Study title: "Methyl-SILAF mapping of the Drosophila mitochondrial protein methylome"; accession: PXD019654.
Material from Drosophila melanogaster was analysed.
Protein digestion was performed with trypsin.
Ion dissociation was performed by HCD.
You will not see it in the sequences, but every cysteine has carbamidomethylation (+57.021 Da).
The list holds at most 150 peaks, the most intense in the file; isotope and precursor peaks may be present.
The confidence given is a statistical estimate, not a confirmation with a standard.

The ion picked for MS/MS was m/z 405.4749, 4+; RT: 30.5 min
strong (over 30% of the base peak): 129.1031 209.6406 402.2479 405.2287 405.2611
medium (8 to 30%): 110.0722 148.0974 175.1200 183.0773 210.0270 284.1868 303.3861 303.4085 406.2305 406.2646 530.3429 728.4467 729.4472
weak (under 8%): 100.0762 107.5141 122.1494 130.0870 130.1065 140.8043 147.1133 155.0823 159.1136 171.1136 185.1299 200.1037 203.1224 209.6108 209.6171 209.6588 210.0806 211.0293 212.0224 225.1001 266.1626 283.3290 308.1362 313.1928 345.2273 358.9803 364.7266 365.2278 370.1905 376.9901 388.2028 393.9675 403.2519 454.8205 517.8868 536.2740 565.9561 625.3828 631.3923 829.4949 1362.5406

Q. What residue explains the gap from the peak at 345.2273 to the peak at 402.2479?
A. The gap comes to 57.0206. The residue that fits is glycine (G), residue mass 57.0215.

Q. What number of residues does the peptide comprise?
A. Length: 15 residues.

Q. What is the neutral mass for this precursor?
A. With 1.00728 as the proton mass, (m/z − 1.00728) × 4 = 1617.870 Da.

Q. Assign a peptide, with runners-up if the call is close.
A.
1. AQHSTHKTPTKGGIR [0.99]

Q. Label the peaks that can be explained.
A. y1 at 175.1200 | y3 at 345.2273 | y4 at 402.2479 | y5 at 530.3429 | y6 at 631.3923 | y7 at 728.4467 | y7^2+ at 364.7266 | y8 at 829.4949 | b2 at 200.1037 | b2-NH3 at 183.0773 | b10-H2O^2+ at 536.2740 | imm. H at 110.0722 | y7^2+ isotope at 365.2278 | y4 isotope at 403.2519 | y7 isotope at 729.4472

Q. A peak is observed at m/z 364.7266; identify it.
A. m/z: 364.7266 | Ion: y7^2+ | Description: the last 7 residues (PTKGGIR), charge 2+

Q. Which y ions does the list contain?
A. y1, y3, y4, y5, y6, y7 and y8.